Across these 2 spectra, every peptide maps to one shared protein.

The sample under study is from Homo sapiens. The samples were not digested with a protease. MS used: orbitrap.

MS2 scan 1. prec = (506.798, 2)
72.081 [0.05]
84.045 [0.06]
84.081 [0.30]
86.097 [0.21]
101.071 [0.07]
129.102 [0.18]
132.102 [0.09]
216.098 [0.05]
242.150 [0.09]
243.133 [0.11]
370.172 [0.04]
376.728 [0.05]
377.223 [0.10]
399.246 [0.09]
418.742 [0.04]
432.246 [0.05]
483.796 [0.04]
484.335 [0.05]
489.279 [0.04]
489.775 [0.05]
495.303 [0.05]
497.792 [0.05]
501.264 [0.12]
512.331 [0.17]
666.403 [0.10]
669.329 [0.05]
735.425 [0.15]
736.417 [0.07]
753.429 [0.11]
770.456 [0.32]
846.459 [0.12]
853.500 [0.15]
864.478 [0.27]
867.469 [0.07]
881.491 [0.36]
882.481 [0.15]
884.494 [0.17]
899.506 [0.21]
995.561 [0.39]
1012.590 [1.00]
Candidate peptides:
1. KNRLPGSQL (confidence 0.99)
Fragment ions:
ion	m/z
imm(Q-NH3)	84.045
imm(K-NH3)	84.081
imm(L/I)	86.097
imm(Q)	101.071
y(1)	132.102
internal SQ	216.098
y(2)-H2O	242.150
y(2)-NH3	243.133
internal PGSQ	370.172
y(7)-H2O²⁺	376.728
b(7)²⁺	377.223
b(3)	399.246
b(8)-H2O²⁺	432.246
a(4)	484.335
b(4)-NH3	495.303
precursor-H2O²⁺	497.792
y(5)	501.264
b(4)	512.331
b(6)	666.403
b(7)-H2O	735.425
b(7)-NH3	736.417
b(7)	753.429
y(7)	770.456
a(8)	853.500
b(8)-NH3	864.478
y(8)-NH3	867.469
b(8)	881.491
y(8)	884.494
precursor	1012.590

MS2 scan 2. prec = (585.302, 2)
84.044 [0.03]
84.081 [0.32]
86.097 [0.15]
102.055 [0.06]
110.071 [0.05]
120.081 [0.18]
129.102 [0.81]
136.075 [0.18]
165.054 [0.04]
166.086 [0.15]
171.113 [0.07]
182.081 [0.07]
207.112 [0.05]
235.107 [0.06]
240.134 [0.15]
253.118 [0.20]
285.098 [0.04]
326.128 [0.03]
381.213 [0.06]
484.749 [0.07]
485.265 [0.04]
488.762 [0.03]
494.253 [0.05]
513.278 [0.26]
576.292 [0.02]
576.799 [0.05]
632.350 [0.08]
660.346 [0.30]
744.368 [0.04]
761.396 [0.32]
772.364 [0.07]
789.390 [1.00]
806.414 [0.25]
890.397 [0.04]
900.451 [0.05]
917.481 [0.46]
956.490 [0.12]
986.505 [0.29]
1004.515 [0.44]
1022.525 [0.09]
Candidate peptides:
1. RINEFEKSF (confidence 0.99)
Fragment ions:
ion	m/z
imm(E-H2O)	84.044
imm(K-NH3)	84.081
imm(L/I)	86.097
imm(E)	102.055
imm(F)	120.081
y(1)	166.086
y(2)-H2O	235.107
y(2)	253.118
y(3)	381.213
b(8)-NH3²⁺	494.253
b(4)	513.278
precursor-H2O²⁺	576.292
a(5)	632.350
b(5)	660.346
a(6)	761.396
b(6)-NH3	772.364
b(6)	789.390
b(7)-NH3	900.451
b(7)	917.481
b(8)-H2O	986.505
b(8)	1004.515

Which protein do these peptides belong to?
Protein prune homolog 2 (PRUNE2, Q8WUY3).